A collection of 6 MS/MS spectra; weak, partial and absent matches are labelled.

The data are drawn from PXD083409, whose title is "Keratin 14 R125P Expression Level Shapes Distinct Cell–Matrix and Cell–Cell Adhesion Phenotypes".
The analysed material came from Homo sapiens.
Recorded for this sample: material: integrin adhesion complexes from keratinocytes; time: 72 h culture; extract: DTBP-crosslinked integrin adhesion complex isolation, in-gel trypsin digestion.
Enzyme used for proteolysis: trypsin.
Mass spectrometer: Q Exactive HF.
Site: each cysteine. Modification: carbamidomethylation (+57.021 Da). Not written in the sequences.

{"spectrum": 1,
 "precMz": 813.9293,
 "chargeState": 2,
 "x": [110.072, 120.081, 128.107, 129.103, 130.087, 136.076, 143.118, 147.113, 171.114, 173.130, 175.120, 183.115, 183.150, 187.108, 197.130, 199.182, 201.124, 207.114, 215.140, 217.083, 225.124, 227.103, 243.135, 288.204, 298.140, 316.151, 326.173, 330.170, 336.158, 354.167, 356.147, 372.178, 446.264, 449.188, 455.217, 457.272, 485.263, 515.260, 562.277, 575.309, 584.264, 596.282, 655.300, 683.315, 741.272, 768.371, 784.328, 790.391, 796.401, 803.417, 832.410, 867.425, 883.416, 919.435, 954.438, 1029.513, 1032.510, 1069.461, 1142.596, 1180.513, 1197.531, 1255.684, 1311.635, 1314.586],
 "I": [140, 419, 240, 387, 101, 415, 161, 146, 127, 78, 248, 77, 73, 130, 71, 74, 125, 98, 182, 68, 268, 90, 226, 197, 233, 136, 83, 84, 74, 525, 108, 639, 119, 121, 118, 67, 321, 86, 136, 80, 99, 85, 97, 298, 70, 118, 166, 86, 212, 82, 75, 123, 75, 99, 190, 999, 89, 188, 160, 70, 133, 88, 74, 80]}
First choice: (+42.01)-LSELLPEEVEAEVK - 0.85 or other - 0.15
Calculated mass: 1625.8400 Da; Error: +2.5 ppm; Protein match: Nucleolar protein 58 (NOP58, Q9Y2X3); Order not shown by the fragments: L1-S2, P6-E7, E8-V9, A11-V13
Assignments: 128.107 -> a1, 129.103 -> y1-H2O, 130.087 -> y1-NH3, 147.113 -> y1, 215.140 -> a2, 225.124 -> b2-H2O, 243.135 -> b2, 330.170 -> SEL internal, 354.167 -> b3-H2O, 356.147 -> PEE internal, 372.178 -> b3, 446.264 -> y4, 455.217 -> PEEV internal, 485.263 -> b4, 515.260 -> y9++, 575.309 -> y5, 655.300 -> PEEVEA internal, 803.417 -> y7, 1029.513 -> y9, 1142.596 -> y10, 1255.684 -> y11

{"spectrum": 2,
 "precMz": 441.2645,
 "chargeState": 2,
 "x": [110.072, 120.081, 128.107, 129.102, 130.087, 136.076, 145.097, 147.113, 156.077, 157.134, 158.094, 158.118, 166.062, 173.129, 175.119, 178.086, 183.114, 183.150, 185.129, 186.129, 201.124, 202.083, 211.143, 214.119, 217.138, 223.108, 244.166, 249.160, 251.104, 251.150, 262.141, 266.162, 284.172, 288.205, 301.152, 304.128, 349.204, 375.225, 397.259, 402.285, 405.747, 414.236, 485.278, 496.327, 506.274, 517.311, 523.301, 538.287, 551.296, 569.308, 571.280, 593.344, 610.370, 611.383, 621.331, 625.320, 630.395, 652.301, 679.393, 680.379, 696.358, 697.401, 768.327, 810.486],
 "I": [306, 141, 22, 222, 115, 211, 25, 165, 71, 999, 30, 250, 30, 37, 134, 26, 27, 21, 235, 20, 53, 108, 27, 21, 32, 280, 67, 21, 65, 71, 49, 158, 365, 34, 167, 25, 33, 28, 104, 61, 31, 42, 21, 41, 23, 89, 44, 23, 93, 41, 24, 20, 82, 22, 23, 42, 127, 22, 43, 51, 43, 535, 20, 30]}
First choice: ALSNVIHK - 0.99
Calculated mass: 880.5131 Da; Error: +1.6 ppm; Protein match: Serpin B5 (SERPINB5, P36952); Order not shown by the fragments: none
Assignments: 110.072 -> Imm-H, 129.102 -> y1-H2O, 130.087 -> y1-NH3, 147.113 -> y1, 157.134 -> a2, 173.129 -> LS-CO internal, 183.114 -> LS-H2O internal, 185.129 -> b2, 201.124 -> LS internal, 202.083 -> SN internal, 214.119 -> NV internal, 244.166 -> a3, 251.150 -> IH internal, 266.162 -> y2-H2O, 284.172 -> y2, 301.152 -> SNV internal, 349.204 -> y6++, 397.259 -> y3, 405.747 -> y7++, 414.236 -> LSNV internal, 485.278 -> b5, 496.327 -> y4, 593.344 -> y5-NH3, 610.370 -> y5, 679.393 -> y6-H2O, 680.379 -> y6-NH3, 697.401 -> y6, 810.486 -> y7

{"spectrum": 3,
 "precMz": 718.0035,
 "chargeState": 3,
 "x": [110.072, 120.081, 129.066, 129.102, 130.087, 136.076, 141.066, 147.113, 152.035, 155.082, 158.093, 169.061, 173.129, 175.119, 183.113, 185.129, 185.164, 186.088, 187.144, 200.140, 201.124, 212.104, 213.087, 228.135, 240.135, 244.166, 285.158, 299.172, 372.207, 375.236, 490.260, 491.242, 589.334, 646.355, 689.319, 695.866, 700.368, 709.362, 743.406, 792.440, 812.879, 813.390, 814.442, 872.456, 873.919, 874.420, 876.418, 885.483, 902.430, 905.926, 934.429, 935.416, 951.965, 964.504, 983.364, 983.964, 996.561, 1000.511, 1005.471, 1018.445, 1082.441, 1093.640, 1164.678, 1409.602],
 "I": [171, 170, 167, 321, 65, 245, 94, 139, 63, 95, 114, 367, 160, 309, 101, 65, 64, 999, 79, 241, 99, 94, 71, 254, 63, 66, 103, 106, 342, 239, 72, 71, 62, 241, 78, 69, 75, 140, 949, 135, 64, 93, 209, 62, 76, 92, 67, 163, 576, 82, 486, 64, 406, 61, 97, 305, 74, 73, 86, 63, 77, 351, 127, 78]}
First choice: GQVGGEINVEM(+15.99)DAAPGVDLSR + a sodium ion in place of a proton (+21.982 Da) (site open) - 0.90
Protein match: Keratin, type I cytoskeletal 17 (KRT17, Q04695)
Assignments: 155.082 -> PG internal, 158.093 -> a2, 169.061 -> b2-NH3, 173.129 -> LS-CO internal, 175.119 -> y1, 183.113 -> LS-H2O internal, 186.088 -> b2, 200.140 -> QV-CO internal, 201.124 -> LS internal, 228.135 -> QV internal, 240.135 -> AAP internal, 285.158 -> b3, 372.207 -> y7++, 375.236 -> y3, 490.260 -> y4, 589.334 -> y5, 646.355 -> y6, 743.406 -> y7, 812.879 -> y15++, 814.442 -> y8, 873.919 -> y17-CH4SO++, 874.420 -> y17-CH4SO++ 13C, 885.483 -> y9, 902.430 -> y18-CH4SO++, 905.926 -> y17++, 934.429 -> y18++, 951.965 -> y19-CH4SO++, 983.964 -> y19++, 1000.511 -> y10, 1005.471 -> b10, 1409.602 -> b14

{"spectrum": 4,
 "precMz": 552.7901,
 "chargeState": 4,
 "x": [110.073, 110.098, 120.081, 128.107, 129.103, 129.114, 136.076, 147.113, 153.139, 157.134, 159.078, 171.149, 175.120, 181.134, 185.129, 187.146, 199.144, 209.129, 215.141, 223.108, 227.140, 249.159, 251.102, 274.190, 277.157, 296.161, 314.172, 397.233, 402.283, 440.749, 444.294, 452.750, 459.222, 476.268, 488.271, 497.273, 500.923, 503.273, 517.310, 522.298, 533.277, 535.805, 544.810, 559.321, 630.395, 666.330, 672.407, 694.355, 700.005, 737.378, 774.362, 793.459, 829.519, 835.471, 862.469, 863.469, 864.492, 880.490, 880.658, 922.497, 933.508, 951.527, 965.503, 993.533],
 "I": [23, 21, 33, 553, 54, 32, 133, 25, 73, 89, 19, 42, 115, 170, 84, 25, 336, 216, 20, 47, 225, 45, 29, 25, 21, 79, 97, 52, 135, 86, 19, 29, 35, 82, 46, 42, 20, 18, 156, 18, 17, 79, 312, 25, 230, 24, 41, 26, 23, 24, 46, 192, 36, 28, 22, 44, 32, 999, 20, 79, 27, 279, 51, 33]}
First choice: unknown

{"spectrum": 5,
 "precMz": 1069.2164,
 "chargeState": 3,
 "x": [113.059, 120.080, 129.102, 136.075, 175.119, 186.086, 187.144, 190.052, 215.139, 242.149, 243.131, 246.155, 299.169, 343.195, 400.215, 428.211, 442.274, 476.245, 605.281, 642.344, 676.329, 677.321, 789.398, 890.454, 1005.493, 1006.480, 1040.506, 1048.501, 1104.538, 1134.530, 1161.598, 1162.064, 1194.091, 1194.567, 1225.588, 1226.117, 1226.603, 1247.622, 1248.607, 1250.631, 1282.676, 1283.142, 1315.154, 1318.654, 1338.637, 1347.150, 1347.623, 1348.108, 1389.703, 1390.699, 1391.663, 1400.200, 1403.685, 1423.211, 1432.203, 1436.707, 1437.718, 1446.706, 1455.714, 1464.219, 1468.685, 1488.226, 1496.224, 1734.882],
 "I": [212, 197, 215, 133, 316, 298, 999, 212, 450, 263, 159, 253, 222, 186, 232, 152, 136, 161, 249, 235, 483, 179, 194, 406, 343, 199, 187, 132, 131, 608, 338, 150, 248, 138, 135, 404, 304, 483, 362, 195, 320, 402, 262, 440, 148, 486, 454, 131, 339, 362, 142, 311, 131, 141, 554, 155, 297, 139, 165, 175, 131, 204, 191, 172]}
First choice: TLQGLEIELQSQLSM(+15.99)KAALEDTLAETEAR with an M+1 precursor - 0.85 or other - 0.15
Calculated mass: 3203.6231 Da; Protein match: Keratin, type I cytoskeletal 19 (KRT19, P08727); Order not shown by the fragments: T1-L2, L5-E6, E8-L9, S11-K16, T26-E27
Assignments: 175.119 -> y1, 186.086 -> QG internal, 187.144 -> a2, 215.139 -> b2, 242.149 -> LQ internal, 243.131 -> LE internal, 246.155 -> y2, 299.169 -> LQG internal, 343.195 -> b3, 400.215 -> b4, 428.211 -> QGLE internal, 476.245 -> y4, 605.281 -> y5, 642.344 -> b6, 676.329 -> y6, 789.398 -> y7, 890.454 -> y8, 1005.493 -> y9, 1040.506 -> y19++, 1104.538 -> y20++, 1134.530 -> y10, 1225.588 -> y22++, 1247.622 -> y11, 1318.654 -> y12, 1389.703 -> y13, 1390.699 -> y13 13C, 1423.211 -> y26-NH3++

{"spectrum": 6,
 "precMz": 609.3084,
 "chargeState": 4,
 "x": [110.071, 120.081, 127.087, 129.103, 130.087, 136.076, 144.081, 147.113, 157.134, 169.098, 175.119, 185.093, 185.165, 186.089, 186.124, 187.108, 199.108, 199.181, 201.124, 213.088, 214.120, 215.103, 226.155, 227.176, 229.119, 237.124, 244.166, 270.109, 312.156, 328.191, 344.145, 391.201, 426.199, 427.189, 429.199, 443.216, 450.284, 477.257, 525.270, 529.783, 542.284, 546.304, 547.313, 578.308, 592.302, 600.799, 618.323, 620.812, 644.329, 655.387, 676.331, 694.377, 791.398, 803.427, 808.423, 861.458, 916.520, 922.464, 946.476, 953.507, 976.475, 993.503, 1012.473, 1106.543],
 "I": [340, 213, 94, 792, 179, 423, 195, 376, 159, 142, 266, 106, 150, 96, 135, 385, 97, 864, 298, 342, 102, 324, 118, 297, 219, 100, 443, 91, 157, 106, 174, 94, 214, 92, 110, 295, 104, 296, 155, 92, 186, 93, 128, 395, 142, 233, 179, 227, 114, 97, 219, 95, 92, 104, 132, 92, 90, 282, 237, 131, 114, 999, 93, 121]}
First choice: VDIDVPDVNVQGPDW(+15.99)HLKM(+15.99)PK - 0.60 or VDIDVPDVNVQGPDWH(+15.99)LKM(+15.99)PK - 0.05 or VDIDVPDVNVQGP(+15.99)DWHLKM(+15.99)PK - 0.05 or other - 0.30
Assignments for the first candidate: 110.071 -> Imm-H, 129.103 -> y1-H2O, 130.087 -> y1-NH3, 147.113 -> y1, 187.108 -> a2, 215.103 -> b2, 226.155 -> y2-H2O, 244.166 -> y2, 270.109 -> GPD internal, 312.156 -> DVP internal, 328.191 -> b3, 344.145 -> DID internal, 391.201 -> y3, 426.199 -> PDVN internal, 443.216 -> b4, 525.270 -> PDVNV internal, 542.284 -> b5, 592.302 -> y9++, 620.812 -> y10++, 676.331 -> y11-NH3++, 791.398 -> y13++